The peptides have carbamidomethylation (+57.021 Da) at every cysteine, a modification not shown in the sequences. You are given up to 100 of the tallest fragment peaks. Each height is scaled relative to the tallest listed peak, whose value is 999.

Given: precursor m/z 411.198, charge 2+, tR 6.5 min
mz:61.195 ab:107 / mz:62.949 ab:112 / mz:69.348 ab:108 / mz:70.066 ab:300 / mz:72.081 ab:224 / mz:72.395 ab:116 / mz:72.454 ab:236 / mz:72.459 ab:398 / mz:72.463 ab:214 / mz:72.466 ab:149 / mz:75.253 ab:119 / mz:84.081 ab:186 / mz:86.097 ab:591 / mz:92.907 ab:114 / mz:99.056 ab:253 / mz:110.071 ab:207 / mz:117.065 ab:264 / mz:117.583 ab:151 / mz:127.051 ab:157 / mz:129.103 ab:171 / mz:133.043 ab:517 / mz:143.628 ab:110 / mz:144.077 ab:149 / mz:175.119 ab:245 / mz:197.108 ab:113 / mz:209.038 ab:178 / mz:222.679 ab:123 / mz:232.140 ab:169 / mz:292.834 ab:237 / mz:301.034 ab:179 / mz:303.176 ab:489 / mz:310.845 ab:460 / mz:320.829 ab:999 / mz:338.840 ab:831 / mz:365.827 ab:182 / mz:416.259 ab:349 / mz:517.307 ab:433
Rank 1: GSCTLAGR - 0.99
Chemical formula: C31H56N12O12S | Theoretical neutral mass: 820.3861 Da | Intensity explained: 32% | Source protein: Argininosuccinate synthase (argG, A0A0K2G8A9) | Organism: Nitrospira moscoviensis | Observed mass: 820.381 Da
Peak assignments:
imm(L/I): 86.10
a(2): 117.07
b(2)-H2O: 127.05
imm(C(cam)): 133.04
y(1): 175.12
y(2): 232.14
y(3): 303.18
y(4): 416.26
y(5): 517.31

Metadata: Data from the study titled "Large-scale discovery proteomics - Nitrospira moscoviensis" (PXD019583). Sample from Nitrospira moscoviensis. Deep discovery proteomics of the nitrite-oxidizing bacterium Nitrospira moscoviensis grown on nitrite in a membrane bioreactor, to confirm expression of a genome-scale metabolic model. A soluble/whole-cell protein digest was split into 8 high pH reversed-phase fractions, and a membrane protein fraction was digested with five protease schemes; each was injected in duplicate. The sample: run type: fraction series; strain: M-1; genome: NZ_CP011801.1; material: cells; medium: NOB mineral salts medium with nitrite; setting: membrane bioreactor, steady state; extract: soluble protein fraction, high pH reversed-phase fractionated; fraction: high pH fraction 8. Proteins were cut into peptides with trypsin. Measurements were performed with Q Exactive as the instrument.